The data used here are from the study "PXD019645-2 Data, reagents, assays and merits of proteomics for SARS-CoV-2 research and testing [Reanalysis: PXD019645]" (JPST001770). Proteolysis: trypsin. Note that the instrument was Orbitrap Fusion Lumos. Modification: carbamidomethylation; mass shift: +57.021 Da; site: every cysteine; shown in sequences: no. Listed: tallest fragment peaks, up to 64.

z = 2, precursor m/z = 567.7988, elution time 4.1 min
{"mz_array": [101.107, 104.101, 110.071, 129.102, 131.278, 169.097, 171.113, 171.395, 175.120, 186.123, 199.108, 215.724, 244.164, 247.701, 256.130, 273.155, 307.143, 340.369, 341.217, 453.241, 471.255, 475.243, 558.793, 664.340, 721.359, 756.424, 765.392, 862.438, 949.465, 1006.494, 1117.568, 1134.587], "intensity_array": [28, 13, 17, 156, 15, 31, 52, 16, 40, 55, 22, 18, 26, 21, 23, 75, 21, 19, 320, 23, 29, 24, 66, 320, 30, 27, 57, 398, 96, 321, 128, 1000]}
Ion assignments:
175.120	y1
664.340	y6
765.392	y7
862.438	y8
949.465	y9
475.243	y9++
1006.494	y10
186.123	b2
273.155	b3
471.255	b5
169.097	b2-NH3
256.130	b3-NH3
453.241	b5-H2O
101.107	a1
558.793	prec-H2O++
1134.587	prec
171.113	int(PT-CO)
199.108	int(PT)
Candidate peptides:
1. KGSPTPGFSTR, firm
Precursor error: +0.1 ppm
Matched intensity: 76%
Neutral mass: 1133.583 Da